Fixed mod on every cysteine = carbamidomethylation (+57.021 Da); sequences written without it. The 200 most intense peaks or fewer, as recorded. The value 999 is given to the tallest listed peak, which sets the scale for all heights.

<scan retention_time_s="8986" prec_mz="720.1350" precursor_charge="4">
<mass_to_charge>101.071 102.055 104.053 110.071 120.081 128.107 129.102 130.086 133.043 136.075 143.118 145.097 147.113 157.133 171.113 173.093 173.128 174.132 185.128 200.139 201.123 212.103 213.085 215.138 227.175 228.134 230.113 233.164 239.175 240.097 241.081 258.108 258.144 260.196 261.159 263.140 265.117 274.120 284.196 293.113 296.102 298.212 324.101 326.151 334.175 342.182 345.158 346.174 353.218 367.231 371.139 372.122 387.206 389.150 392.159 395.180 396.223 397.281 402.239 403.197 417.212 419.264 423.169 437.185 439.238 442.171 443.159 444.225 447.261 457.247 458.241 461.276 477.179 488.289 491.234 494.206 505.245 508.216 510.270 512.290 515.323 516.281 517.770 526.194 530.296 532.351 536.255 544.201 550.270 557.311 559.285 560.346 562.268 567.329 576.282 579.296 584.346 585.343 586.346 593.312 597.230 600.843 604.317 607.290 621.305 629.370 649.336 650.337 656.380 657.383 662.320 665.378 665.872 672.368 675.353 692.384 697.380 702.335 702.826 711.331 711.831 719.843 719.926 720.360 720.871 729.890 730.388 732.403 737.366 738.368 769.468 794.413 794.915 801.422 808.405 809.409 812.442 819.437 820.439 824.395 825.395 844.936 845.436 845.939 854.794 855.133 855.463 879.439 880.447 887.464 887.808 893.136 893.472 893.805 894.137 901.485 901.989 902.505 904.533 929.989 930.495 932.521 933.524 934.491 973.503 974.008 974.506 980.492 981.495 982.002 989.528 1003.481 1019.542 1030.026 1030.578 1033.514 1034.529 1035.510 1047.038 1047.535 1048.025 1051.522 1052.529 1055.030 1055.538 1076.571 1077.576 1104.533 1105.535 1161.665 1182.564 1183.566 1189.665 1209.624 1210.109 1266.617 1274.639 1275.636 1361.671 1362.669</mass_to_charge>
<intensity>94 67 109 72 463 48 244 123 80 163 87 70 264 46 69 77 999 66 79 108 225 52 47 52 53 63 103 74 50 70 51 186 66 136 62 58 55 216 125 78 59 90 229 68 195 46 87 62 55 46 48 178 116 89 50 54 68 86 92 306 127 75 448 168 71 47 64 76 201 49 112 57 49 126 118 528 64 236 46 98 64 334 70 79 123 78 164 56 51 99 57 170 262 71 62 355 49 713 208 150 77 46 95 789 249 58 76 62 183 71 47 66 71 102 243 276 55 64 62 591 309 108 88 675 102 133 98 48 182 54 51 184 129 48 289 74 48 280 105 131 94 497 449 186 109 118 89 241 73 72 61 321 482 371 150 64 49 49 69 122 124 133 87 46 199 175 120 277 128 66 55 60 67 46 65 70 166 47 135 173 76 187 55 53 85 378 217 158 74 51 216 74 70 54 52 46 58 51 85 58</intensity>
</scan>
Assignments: [(173.128, "a2+"), (585.343, "y5+"), (844.936, "y14++"), (893.472, "y23+++ isotope"), (120.081, "Imm-F"), (845.436, "y14++ isotope"), (1076.571, "b10+"), (893.805, "y23+++ 2nd isotope"), (893.136, "y23+++"), (819.437, "b7+"), (147.113, "y1+"), (129.102, "y1-H2O+"), (201.123, "b2+"), (1077.576, "b10+ isotope"), (586.346, "y5+ isotope"), (973.503, "y17++"), (845.939, "y14++ 2nd isotope"), (794.413, "y13++"), (656.380, "y6+"), (974.008, "y17++ isotope"), (894.137, "y23+++ 3rd isotope"), (260.196, "y2+"), (729.890, "y12++"), (932.521, "b8+"), (794.915, "y13++ isotope"), (488.289, "y4+"), (930.495, "y16++ isotope"), (130.086, "y1-NH3+"), (929.989, "y16++"), (974.506, "y17++ 2nd isotope"), (855.133, "y22+++ isotope"), (104.053, "Imm-M"), (854.794, "y22+++"), (820.439, "b7+ isotope"), (672.368, "b6+"), (730.388, "y12++ isotope"), (101.071, "Imm-Q"), (855.463, "y22+++ 2nd isotope"), (933.524, "b8+ isotope"), (1055.538, "b18++ isotope"), (649.336, "y17+++"), (657.383, "y6+ isotope"), (439.238, "internal-PPML"), (1189.665, "b11+"), (326.151, "internal-PPM"), (1019.542, "b9+"), (102.055, "Imm-E"), (174.132, "a2+ isotope"), (258.144, "internal-LSG"), (901.485, "y15++"), (559.285, "b5+"), (461.276, "internal-IFLS"), (1055.030, "b18++"), (769.468, "y7+"), (1161.665, "a11+"), (901.989, "y15++ isotope"), (801.422, "b7-H2O+"), (600.843, "y10++"), (342.182, "internal-PML")]
Proposed peptide: SIDSRIFLSGITEEERQFLAPPMLK (0.99)
Formula: C129H209N33O39S
Theoretical neutral mass: 2876.5106 Da
Error: +0.1 ppm
Backbone bonds with an ion: 18 of 24
Organism: Homo sapiens
Residues the ladder does not order: S1-I2, S4-R5, R16-F18, P22-M23

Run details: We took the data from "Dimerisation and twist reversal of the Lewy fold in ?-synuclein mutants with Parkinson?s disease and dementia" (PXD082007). Species of origin: Homo sapiens. The sample: material: brain; extract: sarkosyl-insoluble fraction; clinical group: Parkinson's disease; method: label-free LC-MS/MS, Q Exactive Plus. Enzyme used for proteolysis: trypsin. Peptide fragmentation: HCD.